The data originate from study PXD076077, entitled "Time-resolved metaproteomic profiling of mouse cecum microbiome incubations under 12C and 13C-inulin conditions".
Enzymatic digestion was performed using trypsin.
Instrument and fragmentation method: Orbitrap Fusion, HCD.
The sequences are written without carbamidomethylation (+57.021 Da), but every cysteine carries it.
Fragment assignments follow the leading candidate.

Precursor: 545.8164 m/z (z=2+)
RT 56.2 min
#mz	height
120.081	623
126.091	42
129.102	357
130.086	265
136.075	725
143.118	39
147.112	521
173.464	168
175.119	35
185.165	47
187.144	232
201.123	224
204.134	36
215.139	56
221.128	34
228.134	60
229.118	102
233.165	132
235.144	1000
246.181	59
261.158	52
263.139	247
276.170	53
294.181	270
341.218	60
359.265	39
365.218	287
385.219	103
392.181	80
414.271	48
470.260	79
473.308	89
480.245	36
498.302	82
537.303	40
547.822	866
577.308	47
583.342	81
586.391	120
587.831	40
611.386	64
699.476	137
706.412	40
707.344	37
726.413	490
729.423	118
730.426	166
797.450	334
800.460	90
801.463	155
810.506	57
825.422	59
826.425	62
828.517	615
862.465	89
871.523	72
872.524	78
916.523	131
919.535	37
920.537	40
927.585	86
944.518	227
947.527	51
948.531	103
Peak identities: 147.112 y(1), 294.181 y(2), 365.218 y(3), 480.245 y(4), 706.412 y(6), 385.219 b(3), 498.302 b(4), 611.386 b(5), 726.413 b(6), 797.450 b(7), 944.518 b(8), 129.102 y(1)-H2O, 130.086 y(1)-NH3, 276.170 y(2)-H2O, 916.523 a(8), 537.303 prec-NH3(2+), 120.081 imm(F)
Putative peptide: RLDILDAFK, probability 99%
Matched intensity: 36% | Bonds covered: 6 of 8 | Stretches of unproven order: R1-D3
Probably co-isolated: YVEILNVIK, charge 2, m/z 545.83; its peaks: 263.139 b(2), 359.265 y(3), 392.181 b(3), 473.308 y(4), 586.391 y(5), 699.476 y(6), 828.517 y(7), 927.585 y(8)